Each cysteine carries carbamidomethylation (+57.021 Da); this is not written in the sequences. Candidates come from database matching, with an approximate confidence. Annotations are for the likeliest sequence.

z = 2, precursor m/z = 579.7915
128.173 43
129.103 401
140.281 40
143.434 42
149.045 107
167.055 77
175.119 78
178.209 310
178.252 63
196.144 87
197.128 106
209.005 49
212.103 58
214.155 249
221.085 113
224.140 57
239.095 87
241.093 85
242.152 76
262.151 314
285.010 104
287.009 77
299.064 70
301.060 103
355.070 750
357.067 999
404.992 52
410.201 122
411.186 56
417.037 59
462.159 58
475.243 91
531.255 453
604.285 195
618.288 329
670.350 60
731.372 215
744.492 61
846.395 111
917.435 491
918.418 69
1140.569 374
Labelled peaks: y1 = 175.119 | a2 = 214.155 | b2-H2O = 224.140 | b2 = 242.152 | y2 = 262.151 | b4-H2O = 410.201 | b4-NH3 = 411.186 | y5 = 531.255 | y6 = 618.288 | y7 = 731.372 | y8 = 846.395 | y9 = 917.435
Proposed sequence: QLADLSPGDSR (prob. 0.99)
Modifications: none; Elemental formula: C47H79N15O19; Backbone bonds with an ion: 7 of 10; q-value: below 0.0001; Precursor neutral mass: 1157.568 Da; Order not fixed by the main ion series: Q1-L2, P7-D9

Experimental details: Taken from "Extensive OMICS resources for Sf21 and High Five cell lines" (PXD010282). The study covers Spodoptera frugiperda and Trichoplusia ni. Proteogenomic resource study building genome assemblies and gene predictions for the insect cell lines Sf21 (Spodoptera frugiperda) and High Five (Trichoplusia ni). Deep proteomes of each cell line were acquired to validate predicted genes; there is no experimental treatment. Conditions of this sample: strain: High Five; material: cells; extract: tryptic peptides, high pH reversed-phase prefractionated; method: MaxQuant Andromeda peak list, HCD FTMS. The digestion used trypsin. Fragment m/z values are singly charged equivalents where a charge could be assigned, and as recorded otherwise.